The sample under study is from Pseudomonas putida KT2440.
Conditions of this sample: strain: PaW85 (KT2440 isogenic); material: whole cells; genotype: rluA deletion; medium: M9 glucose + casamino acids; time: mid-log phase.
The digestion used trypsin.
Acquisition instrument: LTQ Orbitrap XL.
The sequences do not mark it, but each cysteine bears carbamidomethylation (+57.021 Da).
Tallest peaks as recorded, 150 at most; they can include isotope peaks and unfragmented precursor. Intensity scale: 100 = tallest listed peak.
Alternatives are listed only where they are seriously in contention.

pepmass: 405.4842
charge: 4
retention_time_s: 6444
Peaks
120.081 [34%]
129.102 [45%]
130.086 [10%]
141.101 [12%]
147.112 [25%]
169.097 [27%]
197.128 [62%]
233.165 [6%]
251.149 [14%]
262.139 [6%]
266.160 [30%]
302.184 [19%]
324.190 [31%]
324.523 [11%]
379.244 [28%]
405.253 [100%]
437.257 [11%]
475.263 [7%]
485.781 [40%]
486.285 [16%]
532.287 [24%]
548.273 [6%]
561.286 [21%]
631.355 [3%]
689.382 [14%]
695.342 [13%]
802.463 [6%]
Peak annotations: 147.112 is y1 | 262.139 is y2 | 561.286 is y5 | 689.382 is y6 | 802.463 is y7 | 437.257 is y8(2+) | 485.781 is y9(2+) | 324.190 is y9(3+) | 129.102 is y1-18 | 130.086 is y1-17 | 475.263 is b4-18 | 532.287 is b5-18 | 631.355 is b6-18 | 141.101 is internal PA-28 | 169.097 is internal PA | 197.128 is internal VP | 251.149 is internal LH | 324.523 is y9(3+) M+1 | 486.285 is y9(2+) M+1
Candidate peptides: {"EILHGVPAIKGEIDK": "very high"}
Mods: none
Chemical formula: C73H123N19O22
Error: -0.8 ppm
Neutral mass: 1617.908 Da
Order not shown by the fragments: E1-V6, G11-I13